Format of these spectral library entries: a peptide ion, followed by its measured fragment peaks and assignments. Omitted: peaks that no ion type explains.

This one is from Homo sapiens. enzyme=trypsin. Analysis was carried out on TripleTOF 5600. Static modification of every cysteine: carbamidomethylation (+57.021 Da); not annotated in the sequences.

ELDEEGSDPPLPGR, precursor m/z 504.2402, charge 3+
Masse 86.096 Int. 1660 "immonium L/I"
Masse 102.054 Int. 1250 "a(1)"
Masse 175.115 Int. 1643 "y(1)"
Masse 215.141 Int. 3118 "a(2)"
Masse 312.161 Int. 2330 "y(3)-NH3"
Masse 318.697 Int. 3074 "y(6)²⁺"
Masse 329.193 Int. 3936 "y(3)"
Masse 340.155 Int. 1844 "b(3)-H2O"
Masse 442.269 Int. 1438 "y(4)"
Masse 487.202 Int. 1434 "b(4)"
Masse 539.335 Int. 10000 "y(5)"
Masse 616.248 Int. 1284 "b(5)"
Masse 636.395 Int. 1660 "y(6)"
Masse 875.316 Int. 1229 "b(8)"
Assignment confidence: 0.99